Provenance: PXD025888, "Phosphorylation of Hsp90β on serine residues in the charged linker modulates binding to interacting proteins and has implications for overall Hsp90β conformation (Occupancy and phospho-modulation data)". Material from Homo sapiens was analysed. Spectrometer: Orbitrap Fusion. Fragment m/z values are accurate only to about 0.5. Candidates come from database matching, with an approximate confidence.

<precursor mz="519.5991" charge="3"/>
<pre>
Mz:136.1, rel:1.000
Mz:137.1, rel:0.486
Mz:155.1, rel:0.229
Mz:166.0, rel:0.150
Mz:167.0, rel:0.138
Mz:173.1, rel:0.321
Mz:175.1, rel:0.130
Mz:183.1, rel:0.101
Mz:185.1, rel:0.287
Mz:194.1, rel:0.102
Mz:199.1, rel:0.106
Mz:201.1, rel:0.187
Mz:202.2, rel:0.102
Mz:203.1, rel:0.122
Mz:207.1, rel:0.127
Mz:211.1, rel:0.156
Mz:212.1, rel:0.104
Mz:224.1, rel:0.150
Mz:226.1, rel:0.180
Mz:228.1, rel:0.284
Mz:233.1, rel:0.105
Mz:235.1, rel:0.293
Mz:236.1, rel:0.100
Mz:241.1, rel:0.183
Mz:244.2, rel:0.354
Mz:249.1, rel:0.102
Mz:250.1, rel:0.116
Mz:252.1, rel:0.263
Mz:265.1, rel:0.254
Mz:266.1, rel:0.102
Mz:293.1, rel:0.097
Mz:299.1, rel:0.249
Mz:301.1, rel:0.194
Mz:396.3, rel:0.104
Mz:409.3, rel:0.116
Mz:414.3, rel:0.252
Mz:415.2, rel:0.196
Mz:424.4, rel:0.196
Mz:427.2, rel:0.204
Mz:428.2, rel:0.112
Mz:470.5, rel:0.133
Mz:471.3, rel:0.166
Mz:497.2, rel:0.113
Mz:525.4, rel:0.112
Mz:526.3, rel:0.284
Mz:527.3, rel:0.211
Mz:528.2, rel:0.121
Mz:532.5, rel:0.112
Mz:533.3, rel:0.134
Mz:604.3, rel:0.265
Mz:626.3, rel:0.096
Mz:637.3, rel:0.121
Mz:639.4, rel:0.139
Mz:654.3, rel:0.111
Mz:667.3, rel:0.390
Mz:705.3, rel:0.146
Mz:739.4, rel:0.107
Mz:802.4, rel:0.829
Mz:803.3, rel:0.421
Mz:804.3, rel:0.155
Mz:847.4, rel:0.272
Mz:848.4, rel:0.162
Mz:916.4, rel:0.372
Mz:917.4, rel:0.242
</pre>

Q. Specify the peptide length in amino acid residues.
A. 13 residues in total.

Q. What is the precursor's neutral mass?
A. Taking the proton mass 1.00728 off the m/z and then multiplying by 3 gives 1555.775 Da.

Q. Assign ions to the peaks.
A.
136.1,imm. Y
802.4,y7
803.3,y7 iso1
916.4,y8
185.1,y1
228.1,b2
604.3,y5
917.4,y8 iso1
427.2,b7^2
211.1,b2-NH3
705.3,y6
533.3,y4

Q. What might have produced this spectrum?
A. {"VQIYHNPTANSFR[Label:13C(6)15N(4)]": "high"}

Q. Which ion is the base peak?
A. m/z 136.1 is imm. Y: the immonium ion of tyrosine.

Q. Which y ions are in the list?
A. y1, y4, y5, y6, y7 and y8.